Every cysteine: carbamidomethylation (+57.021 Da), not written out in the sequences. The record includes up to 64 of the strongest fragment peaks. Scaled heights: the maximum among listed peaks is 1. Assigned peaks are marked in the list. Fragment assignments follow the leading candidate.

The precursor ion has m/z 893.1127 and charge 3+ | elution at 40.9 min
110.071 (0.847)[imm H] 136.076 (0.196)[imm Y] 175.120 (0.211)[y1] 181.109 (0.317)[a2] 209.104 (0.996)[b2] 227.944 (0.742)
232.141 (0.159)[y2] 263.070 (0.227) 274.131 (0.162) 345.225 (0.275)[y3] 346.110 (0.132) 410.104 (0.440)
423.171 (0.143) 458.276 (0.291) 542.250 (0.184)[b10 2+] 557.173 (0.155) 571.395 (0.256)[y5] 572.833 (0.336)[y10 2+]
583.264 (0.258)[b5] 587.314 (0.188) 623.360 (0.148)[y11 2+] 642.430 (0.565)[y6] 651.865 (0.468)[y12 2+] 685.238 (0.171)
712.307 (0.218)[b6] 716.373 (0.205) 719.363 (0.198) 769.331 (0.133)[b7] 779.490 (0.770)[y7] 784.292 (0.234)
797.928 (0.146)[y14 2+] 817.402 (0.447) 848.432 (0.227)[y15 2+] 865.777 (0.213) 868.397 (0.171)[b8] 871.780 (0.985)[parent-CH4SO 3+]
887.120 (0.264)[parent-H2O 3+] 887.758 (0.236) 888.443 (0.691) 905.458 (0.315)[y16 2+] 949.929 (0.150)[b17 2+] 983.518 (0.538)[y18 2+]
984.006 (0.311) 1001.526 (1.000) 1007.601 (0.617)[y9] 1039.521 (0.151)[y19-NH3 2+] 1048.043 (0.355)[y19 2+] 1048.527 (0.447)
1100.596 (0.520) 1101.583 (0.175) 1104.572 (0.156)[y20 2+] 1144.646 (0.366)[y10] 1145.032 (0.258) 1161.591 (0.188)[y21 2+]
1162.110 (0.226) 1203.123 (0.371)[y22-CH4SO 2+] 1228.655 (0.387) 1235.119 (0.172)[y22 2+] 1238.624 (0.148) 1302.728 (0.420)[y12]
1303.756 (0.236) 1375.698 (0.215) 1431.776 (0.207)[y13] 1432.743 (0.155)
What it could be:
  HAM[+15.9949]NLEGVNTYEGTHDIHALILGR (confidence 99%)
Theoretical neutral mass: 2676.3078 Da
Explained intensity: 58%
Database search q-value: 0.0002
Measured neutral mass: 2676.316 Da
Order taken from the database: H1-A2, D16-I17
Another precursor seems to contribute: DM[+15.9949]M[+15.9949]FQVLATEEPSVR, 2+, precursor 892.91. Ions: b2 at 263.070; b3 at 410.104; y4 at 458.276; b4 at 557.173; y5 at 587.314; b5 at 685.238; y7 at 817.402; y8 at 888.443; y9 at 1001.526; y10 at 1100.596; y11 at 1228.655

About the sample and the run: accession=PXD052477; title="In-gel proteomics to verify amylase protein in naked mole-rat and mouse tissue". The study's record names Mus musculus and Heterocephalus glaber. The study asks how naked mole-rat hearts handle glycogen under anoxia and whether amylase protein is present in naked mole-rat and mouse organs. Heart, liver and brain homogenates from both species were separated by SDS-PAGE, and bands in the expected amylase size ranges were excised and analysed by proteomics to verify amylase. The sample: extract: in-gel tryptic digest. Enzyme used for proteolysis: trypsin. The measurements used Orbitrap Exploris 480 as the mass spectrometer and HCD for fragmentation.